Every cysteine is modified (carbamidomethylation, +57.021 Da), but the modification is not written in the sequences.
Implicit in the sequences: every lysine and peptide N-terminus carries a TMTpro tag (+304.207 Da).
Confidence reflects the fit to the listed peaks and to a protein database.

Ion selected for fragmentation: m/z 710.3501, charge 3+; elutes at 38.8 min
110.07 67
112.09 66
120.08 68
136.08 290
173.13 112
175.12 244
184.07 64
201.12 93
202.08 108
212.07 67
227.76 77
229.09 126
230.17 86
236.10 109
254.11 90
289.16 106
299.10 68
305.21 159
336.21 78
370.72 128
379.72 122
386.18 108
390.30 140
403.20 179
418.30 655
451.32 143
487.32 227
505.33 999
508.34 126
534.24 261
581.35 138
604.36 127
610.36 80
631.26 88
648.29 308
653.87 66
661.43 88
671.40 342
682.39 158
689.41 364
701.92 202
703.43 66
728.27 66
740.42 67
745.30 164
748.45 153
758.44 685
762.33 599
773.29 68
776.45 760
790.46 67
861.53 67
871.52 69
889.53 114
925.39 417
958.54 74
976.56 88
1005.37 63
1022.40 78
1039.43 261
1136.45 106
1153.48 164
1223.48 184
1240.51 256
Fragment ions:
y1: 175.12
y2: 289.16
y3: 403.20
y4: 534.24
y5: 648.29
y6: 762.33
y7: 925.39
y8: 1039.43
y9: 1153.48
y10: 1240.51
b1: 418.30
b2: 505.33
b4: 689.41
b5: 776.45
b6: 889.53
b7: 976.56
y3-NH3: 386.18
y5-NH3: 631.26
y6-NH3: 745.30
y8-NH3: 1022.40
y9-NH3: 1136.45
y10-NH3: 1223.48
b2-H2O: 487.32
b4-H2O: 671.40
b5-H2O: 758.44
b6-H2O: 871.52
b7-H2O: 958.54
a1: 390.30
a5: 748.45
int SL-CO: 173.13
int SN-H2O: 184.07
int SL: 201.12
int SN: 202.08
int NN: 229.09
Imm-R-NH3: 112.09
Imm-Y: 136.08
whole tag: 305.21
Peptide matches:
1) ISPSSLSNNYNNMNNR: confident, 99%
Elemental formula: C81[13C]7H142N26[15N]2O31S | Monoisotopic mass: 2128.0292 Da | Bonds covered: 14 of 15 | Organism: Homo sapiens | Precursor neutral mass: 2128.028 Da | Stretches of unproven order: P3-S4

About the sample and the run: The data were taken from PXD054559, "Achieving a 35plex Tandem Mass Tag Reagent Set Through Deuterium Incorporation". Origin (species): Homo sapiens. Enzyme: trypsin. The fragmentation method was HCD.